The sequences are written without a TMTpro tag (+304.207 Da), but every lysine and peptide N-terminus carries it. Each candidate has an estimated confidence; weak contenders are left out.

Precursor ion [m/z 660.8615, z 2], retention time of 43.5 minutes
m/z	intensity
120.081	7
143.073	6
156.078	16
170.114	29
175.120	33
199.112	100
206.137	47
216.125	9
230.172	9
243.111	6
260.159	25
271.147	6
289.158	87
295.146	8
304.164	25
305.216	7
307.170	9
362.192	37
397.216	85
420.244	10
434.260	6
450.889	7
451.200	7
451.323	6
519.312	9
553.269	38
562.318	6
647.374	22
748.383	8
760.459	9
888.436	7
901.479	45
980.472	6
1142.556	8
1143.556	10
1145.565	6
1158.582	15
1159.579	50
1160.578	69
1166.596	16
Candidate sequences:
1. DVQLQEER | 99%
Modified residues: only the fixed ones; Chemical formula: C49[13C]7H94N14[15N]2O20; Calculated monoisotopic mass: 1319.7006 Da; Bond coverage: 6 of 7; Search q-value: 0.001; From protein: Zinc finger SWIM-type containing 9 (Zswim9, A0A0R4J1C4); Taxon: Mus musculus; Order not shown by the fragments: Q5-E6
What each peak is:
175.120: y1
304.164: y2
305.216: tag ion
420.244: b1
519.312: b2
647.374: b3
760.459: b4
901.479: y7

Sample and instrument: The sample was sourced from Mus musculus. Sample conditions: run type: fraction series; material: hippocampus; fraction: 14. Peptides were produced with trypsin as the protease. Tandem mass spectra were obtained on Orbitrap Exploris 480 by means of HCD fragmentation.